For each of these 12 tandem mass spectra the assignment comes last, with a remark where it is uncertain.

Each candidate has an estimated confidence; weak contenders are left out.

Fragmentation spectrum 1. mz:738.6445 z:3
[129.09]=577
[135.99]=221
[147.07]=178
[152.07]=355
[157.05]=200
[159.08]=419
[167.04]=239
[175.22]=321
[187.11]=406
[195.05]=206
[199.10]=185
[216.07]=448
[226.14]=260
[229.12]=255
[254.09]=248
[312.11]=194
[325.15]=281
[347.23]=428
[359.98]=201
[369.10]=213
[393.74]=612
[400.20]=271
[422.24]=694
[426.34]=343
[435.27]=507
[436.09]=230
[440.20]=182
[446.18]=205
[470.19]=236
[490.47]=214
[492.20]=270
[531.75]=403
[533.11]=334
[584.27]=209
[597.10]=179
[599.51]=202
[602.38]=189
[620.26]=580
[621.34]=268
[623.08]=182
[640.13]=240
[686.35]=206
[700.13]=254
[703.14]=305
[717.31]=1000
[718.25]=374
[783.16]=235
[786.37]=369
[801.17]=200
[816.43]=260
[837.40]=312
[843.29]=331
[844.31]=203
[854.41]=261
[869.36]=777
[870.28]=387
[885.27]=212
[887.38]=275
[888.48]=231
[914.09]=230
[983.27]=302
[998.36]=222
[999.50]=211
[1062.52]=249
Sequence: SKS(+79.97)DSDTLSVETS(+79.97)PSSVATR 0.55 or SKSDS(+79.97)DTLSVETS(+79.97)PSSVATR 0.35
The fragments leave the site open.
Annotated peaks (top candidate):
175.22: y1
347.23: y3
446.18: y4
533.11: y5
620.26: y6
717.31: y7
216.07: b2
700.13: b6
801.17: b7
914.09: b8
157.05: y1-H2O
786.37: y8-H3PO4
887.38: y9-H3PO4
199.10: b2-NH3
400.20: b4-H3PO4
703.14: b7-H3PO4
783.16: b7-H2O
816.43: b8-H3PO4
983.27: b9-H2O
885.27: b17-H3PO4²⁺ or b16²⁺
621.34: y6 13C
718.25: y7 13C

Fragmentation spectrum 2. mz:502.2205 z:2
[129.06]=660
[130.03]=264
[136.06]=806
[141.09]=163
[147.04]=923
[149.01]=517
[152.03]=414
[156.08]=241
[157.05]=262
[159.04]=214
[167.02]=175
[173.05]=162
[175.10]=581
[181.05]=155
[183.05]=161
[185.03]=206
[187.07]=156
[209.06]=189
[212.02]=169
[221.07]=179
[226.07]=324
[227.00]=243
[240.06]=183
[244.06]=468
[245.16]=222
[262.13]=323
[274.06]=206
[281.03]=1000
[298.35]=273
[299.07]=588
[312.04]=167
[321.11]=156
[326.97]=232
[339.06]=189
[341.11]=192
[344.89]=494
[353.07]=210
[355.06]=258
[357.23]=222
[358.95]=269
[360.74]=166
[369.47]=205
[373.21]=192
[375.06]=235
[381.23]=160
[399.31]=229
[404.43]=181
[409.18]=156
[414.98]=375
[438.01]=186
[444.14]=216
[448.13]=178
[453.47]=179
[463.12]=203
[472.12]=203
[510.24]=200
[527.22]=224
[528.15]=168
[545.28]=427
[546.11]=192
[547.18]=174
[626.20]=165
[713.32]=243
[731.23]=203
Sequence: SSSVTS(+79.97)IDK 0.65 or SSSVT(+79.97)SIDK 0.30
The fragments leave the site open.
Annotated peaks (top candidate):
175.10: b2
129.06: y1-H2O
357.23: y3-H2O
545.28: y5-H3PO4
626.20: y5-NH3
157.05: b2-H2O
244.06: b3-H2O
147.04: a2 or y1
262.13: y2 or b3
444.14: y4-H3PO4 or b5-H2O
453.47: parent-H3PO4²⁺
546.11: y5-H3PO4 13C

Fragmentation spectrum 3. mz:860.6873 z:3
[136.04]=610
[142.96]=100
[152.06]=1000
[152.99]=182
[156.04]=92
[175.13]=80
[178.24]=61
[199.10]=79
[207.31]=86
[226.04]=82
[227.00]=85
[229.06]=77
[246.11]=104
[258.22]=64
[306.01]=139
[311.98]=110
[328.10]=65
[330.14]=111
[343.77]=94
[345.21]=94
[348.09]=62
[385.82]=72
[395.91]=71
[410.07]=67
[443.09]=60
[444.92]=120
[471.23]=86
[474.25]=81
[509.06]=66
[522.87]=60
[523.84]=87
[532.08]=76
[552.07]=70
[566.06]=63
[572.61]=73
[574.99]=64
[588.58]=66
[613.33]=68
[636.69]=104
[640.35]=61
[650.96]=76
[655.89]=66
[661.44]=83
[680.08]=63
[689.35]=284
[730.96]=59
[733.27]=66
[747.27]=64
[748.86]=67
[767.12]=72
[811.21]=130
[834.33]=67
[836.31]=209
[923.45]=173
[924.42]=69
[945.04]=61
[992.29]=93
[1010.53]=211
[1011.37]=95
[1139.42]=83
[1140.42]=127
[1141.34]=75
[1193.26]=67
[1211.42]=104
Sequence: AADS(+79.97)QNSGEGNTSAAESSFSQEVAR 0.45 or AADSQNS(+79.97)GEGNTSAAESSFSQEVAR 0.30 or AADSQNSGEGNTS(+79.97)AAESSFSQEVAR 0.15 or AADSQNSGEGNT(+79.97)SAAESSFSQEVAR 0.05
The fragments leave the site open.
Annotated peaks (top candidate):
175.13: y1
246.11: y2
345.21: y3
474.25: y4
689.35: y6
836.31: y7
923.45: y8
1010.53: y9
1139.42: y10
142.96: b2
258.22: b3
811.21: b8
229.06: y2-NH3
636.69: b14-H3PO4²⁺
924.42: y8 13C
1011.37: y9 13C

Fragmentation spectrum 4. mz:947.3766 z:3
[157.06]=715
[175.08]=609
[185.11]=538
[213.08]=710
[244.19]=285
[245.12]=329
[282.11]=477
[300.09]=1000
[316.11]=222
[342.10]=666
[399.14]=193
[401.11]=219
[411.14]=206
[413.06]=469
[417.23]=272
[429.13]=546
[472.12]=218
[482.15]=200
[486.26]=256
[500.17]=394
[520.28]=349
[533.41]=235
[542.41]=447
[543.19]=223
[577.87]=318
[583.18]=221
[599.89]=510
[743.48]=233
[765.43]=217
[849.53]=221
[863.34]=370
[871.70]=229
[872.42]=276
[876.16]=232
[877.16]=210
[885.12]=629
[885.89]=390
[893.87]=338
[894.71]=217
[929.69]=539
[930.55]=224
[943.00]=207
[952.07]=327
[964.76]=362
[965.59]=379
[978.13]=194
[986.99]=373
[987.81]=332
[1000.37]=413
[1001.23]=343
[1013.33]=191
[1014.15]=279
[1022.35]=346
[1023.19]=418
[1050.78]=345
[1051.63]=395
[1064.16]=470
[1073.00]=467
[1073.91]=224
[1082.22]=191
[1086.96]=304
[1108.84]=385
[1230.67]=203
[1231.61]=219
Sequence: SPDEATAADQESEDDLSASRT(+79.97)S(+79.97)LER 0.30 or SPDEATAADQESEDDLS(+79.97)AS(+79.97)RTSLER 0.15 or SPDEATAADQES(+79.97)EDDLSAS(+79.97)RTSLER 0.10 or SPDEATAADQES(+79.97)EDDLS(+79.97)ASRTSLER 0.10
The fragments leave the site open.
Annotated peaks (top candidate):
175.08: y1
417.23: y3
765.43: y5
863.34: y14²⁺
185.11: b2
300.09: b3
429.13: b4
500.17: b5
399.14: y3-H2O
486.26: y4-H3PO4
943.00: y16-H3PO4²⁺
1000.37: y17-H3PO4²⁺
282.11: b3-H2O
411.14: b4-H2O
482.15: b5-H2O
583.18: b6-H2O
872.42: b17-H2O²⁺
401.11: a4
157.06: a2 or y1-H2O

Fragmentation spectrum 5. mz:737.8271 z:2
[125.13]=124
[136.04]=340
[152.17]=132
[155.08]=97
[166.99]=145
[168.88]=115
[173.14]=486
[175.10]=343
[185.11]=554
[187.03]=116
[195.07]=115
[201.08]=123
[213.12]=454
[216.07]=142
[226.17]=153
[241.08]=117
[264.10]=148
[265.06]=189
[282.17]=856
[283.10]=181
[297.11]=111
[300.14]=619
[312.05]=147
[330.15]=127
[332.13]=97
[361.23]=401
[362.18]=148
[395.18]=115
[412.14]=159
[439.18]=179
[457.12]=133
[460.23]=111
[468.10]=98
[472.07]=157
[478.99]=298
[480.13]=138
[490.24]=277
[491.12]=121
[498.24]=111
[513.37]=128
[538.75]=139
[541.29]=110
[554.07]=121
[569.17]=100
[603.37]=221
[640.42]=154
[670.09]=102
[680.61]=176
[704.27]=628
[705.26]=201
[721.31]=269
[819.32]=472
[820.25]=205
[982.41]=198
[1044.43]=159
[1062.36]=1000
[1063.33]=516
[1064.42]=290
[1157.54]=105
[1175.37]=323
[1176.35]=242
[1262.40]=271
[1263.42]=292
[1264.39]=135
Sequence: DPSIY(+79.97)DTLESVR 0.98
Precursor mass error: +0.5 ppm
Order not shown by the fragments: S10-V11
Annotated peaks:
175.10: y1
361.23: y3
490.24: y4
603.37: y5
704.27: y6
819.32: y7
1062.36: y8
1175.37: y9
1262.40: y10
680.61: y11²⁺
213.12: b2
300.14: b3
1044.43: y8-H2O
1157.54: y9-H2O
195.07: b2-H2O
282.17: b3-H2O
395.18: b4-H2O
185.11: a2
491.12: y4 13C
705.26: y6 13C
820.25: y7 13C
1063.33: y8 13C
1176.35: y9 13C

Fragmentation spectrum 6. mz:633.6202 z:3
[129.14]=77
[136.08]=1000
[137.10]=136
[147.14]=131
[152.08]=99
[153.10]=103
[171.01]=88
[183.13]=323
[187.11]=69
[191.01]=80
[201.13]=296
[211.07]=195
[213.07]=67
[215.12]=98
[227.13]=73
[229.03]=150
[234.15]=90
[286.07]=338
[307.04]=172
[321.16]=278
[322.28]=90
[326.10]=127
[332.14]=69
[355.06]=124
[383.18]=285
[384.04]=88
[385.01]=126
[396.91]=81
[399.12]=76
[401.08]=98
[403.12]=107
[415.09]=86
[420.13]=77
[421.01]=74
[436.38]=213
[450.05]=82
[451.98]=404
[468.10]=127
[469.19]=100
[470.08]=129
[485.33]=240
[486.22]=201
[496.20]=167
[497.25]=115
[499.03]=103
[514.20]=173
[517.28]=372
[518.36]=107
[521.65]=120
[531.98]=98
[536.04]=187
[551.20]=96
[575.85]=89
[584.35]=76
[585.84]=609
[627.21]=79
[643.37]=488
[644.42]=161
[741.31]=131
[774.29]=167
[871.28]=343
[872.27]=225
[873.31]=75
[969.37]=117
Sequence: EVDGLLTSDPMGS(+79.97)PVSSK 0.99
Precursor mass error: +0.4 ppm
Order not shown by the fragments: E1-V2, D3-G4, T7-D9, P10-M11, G12-S13
Annotated peaks:
147.14: y1
234.15: y2
321.16: y3
420.13: y4
517.28: y5
741.31: y7
969.37: y9
485.33: y9²⁺
229.03: b2
401.08: b4
627.21: b6
129.14: y1-H2O
774.29: y8-H3PO4
436.38: y9-H3PO4²⁺
326.10: b3-H2O
496.20: b5-H2O
201.13: a2
514.20: b5 or b10²⁺
518.36: y5 13C

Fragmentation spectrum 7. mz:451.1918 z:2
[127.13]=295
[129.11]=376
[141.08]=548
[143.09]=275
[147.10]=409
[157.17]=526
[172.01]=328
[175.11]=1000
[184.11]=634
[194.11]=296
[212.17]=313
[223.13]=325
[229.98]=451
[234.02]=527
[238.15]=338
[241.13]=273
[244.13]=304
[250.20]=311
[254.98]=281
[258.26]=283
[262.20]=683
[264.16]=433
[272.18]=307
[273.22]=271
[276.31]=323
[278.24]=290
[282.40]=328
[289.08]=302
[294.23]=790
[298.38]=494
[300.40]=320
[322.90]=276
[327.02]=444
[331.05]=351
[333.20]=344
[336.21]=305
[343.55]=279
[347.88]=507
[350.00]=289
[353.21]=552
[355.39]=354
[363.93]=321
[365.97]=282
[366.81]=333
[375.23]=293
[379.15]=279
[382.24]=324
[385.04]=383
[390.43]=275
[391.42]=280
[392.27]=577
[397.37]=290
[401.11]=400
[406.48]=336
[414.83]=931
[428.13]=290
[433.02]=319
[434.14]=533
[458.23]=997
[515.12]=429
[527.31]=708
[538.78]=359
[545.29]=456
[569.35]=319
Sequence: GGGSS(+79.97)TLSR 0.55 or GGGS(+79.97)STLSR 0.20 or GGGSST(+79.97)LSR 0.20
The fragments leave the site open.
Annotated peaks (top candidate):
175.11: y1
262.20: y2
375.23: y3
365.97: y6²⁺
172.01: b3
527.31: b6
545.29: y5-H3PO4
241.13: b4-H2O

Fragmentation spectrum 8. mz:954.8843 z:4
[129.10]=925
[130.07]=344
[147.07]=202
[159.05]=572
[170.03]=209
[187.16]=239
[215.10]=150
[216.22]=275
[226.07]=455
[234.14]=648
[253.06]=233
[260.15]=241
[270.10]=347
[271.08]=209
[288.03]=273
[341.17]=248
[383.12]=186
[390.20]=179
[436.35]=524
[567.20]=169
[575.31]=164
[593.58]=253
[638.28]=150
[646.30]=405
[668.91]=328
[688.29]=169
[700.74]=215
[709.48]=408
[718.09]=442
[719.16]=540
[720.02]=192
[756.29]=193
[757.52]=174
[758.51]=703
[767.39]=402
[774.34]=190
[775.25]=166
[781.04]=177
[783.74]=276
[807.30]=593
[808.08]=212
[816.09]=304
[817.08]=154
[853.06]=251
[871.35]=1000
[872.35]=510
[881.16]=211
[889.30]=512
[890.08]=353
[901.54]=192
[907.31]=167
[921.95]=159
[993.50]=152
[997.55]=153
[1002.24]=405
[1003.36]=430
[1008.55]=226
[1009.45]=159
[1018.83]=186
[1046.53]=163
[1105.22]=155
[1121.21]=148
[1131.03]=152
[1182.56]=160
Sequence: none found

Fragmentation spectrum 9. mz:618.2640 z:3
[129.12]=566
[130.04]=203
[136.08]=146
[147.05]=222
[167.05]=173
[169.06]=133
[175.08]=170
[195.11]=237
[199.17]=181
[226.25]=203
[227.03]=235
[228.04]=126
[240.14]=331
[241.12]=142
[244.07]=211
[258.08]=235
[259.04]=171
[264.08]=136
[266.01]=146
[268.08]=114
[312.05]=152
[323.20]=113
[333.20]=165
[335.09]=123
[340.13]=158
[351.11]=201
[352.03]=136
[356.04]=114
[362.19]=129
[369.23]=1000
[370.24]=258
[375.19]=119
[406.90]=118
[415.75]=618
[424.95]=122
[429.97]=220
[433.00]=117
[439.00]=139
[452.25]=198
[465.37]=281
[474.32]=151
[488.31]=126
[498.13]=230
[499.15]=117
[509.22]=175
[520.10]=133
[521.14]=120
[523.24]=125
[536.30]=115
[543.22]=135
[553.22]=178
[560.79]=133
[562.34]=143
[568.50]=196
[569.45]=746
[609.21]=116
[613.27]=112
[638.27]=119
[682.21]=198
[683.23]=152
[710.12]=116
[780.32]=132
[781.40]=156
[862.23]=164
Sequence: EKEEPPS(+79.97)PVETT(+79.97)PPR 0.90 or EKEEPPS(+79.97)PVET(+79.97)TPPR 0.05
The fragments leave the site open.
Precursor mass error: +0.5 ppm
Order not shown by the fragments: E1-K2, E3-P5, P6-V9, E10-T12
Annotated peaks (top candidate):
175.08: y1
369.23: y3
780.32: y6
258.08: b2
613.27: b5
452.25: y4-H3PO4
569.45: y14-H2O³⁺
240.14: b2-H2O
439.00: b8-H3PO4²⁺ or b7²⁺
553.22: y5-H3PO4 or b10-H3PO4²⁺
370.24: y3 13C

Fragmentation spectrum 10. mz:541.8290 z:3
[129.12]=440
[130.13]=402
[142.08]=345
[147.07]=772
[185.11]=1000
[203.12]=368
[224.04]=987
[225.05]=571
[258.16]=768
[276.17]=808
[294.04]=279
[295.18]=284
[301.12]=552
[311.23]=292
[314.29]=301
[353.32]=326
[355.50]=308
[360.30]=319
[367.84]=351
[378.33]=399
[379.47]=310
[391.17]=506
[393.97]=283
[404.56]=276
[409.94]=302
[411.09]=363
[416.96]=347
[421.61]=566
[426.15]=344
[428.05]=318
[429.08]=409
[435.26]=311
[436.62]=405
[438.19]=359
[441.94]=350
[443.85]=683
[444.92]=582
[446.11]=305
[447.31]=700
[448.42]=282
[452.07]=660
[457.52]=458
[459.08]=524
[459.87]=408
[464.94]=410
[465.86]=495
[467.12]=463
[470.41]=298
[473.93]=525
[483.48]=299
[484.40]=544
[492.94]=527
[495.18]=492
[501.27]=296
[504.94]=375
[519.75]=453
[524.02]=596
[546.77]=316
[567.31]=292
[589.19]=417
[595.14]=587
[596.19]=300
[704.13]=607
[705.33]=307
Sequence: DDS(+79.97)HSAEDS(+79.97)EDEK 0.50 or DDSHS(+79.97)AEDS(+79.97)EDEK 0.45
The fragments leave the site open.
Annotated peaks (top candidate):
147.07: y1
276.17: y2
391.17: y3
295.18: y5-H3PO4²⁺
203.12: a2

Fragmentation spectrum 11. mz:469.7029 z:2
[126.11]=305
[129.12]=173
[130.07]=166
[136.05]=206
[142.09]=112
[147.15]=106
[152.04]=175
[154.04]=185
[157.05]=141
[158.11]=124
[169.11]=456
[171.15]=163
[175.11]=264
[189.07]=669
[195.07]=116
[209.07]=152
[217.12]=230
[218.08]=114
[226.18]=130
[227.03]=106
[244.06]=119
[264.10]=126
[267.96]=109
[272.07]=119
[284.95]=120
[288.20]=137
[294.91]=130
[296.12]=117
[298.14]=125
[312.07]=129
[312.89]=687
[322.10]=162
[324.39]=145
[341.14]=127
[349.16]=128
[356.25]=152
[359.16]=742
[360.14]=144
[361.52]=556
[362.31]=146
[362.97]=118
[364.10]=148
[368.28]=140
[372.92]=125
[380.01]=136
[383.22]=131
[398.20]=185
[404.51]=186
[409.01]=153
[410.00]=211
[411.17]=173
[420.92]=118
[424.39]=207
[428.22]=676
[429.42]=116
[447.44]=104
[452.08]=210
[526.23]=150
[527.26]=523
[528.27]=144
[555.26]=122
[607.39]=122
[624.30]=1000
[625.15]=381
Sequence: SEPVS(+79.97)PSR 0.80 or SEPVSPS(+79.97)R 0.15
The fragments leave the site open.
Annotated peaks (top candidate):
175.11: y1
359.16: y3
526.23: y4
361.52: y6²⁺
217.12: b2
157.05: y1-H2O
428.22: y4-H3PO4
527.26: y5-H3PO4
624.30: y6-H3PO4
189.07: a2
312.89: y6-H3PO4²⁺ or y5²⁺
420.92: parent-H3PO4²⁺
360.14: y3 13C
528.27: y5-H3PO4 13C

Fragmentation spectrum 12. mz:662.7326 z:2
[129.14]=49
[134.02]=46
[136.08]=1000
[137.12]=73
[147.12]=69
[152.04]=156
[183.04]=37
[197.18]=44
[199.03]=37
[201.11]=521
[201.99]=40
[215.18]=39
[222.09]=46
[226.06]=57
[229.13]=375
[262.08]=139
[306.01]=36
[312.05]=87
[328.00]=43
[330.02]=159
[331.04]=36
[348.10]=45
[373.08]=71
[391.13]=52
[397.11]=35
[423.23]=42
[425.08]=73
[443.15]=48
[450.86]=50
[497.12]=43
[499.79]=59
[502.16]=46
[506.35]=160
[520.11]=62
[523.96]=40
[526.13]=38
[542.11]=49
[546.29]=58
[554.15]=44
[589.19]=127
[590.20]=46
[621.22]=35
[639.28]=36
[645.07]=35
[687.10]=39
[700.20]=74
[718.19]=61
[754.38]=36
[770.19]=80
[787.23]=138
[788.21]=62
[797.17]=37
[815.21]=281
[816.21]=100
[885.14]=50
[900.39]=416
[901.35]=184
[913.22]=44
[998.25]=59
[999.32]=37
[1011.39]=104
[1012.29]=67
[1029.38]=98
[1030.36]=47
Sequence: VELS(+79.97)ES(+79.97)EEDK 0.99
Precursor mass error: -1.1 ppm
Order not shown by the fragments: V1-E2, L3-E5
Annotated peaks:
147.12: y1
262.08: y2
391.13: y3
520.11: y4
687.10: y5
229.13: b2
129.14: y1-H2O
373.08: y3-H2O
502.16: y4-H2O
589.19: y5-H3PO4
718.19: y6-H3PO4
885.14: y7-H3PO4
998.25: y8-H3PO4
787.23: b6-H2O
201.11: a2
590.20: y5-H3PO4 13C
788.21: b6-H2O 13C
999.32: y8-H3PO4 13C

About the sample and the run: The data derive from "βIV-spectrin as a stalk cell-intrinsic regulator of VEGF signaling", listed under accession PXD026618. Sample from Mus musculus. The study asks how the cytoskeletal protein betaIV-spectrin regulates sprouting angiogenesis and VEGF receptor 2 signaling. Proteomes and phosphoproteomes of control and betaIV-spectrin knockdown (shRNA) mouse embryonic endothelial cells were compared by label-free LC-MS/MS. Acquisition was done on Orbitrap Fusion Lumos. Fragments were measured at unit resolution, so match them within 0.5 m/z.